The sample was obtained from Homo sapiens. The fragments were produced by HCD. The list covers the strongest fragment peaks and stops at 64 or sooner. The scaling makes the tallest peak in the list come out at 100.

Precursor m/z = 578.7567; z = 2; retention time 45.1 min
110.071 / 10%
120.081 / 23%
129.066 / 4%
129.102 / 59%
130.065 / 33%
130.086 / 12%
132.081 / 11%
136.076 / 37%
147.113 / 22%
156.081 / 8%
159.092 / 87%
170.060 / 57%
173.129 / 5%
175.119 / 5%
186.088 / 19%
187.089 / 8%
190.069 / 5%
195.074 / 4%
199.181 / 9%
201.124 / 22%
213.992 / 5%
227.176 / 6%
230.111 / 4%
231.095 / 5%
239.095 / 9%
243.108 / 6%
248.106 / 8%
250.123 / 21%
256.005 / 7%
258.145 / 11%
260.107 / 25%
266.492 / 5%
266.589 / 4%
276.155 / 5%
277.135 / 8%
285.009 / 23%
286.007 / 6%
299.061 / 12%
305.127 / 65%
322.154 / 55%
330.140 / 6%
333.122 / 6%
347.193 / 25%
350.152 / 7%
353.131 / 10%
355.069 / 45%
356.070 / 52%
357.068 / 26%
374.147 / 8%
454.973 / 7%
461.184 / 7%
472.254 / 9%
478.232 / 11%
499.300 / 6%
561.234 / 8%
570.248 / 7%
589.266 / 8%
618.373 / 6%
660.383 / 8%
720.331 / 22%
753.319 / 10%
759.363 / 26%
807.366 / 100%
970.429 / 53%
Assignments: y1 +K = 147.11, y2 +E = 276.16, y3 +A = 347.19, y4 +M = 478.23, y6 +NQ = 720.33, y7 +S = 807.37, y8 +Y = 970.43, b2 +WY = 350.15, y1-18 = 129.10, y1-17 = 130.09, y2-18 = 258.15, y5-17 = 589.27, a2 = 322.15, p-17^2 = 570.25, internal-SNQ = 330.14, internal-NQM = 374.15, internal-SNQM = 461.18, Imm-Y = 136.08, Imm-W = 159.09
Hits:
1. WYSNQMAEK: 99%
Molecular formula: C51H73N13O16S; Calculated monoisotopic mass: 1155.5019 Da; Precursor error: -2.6 ppm; Explained intensity: 45%; Bond coverage: 7 of 8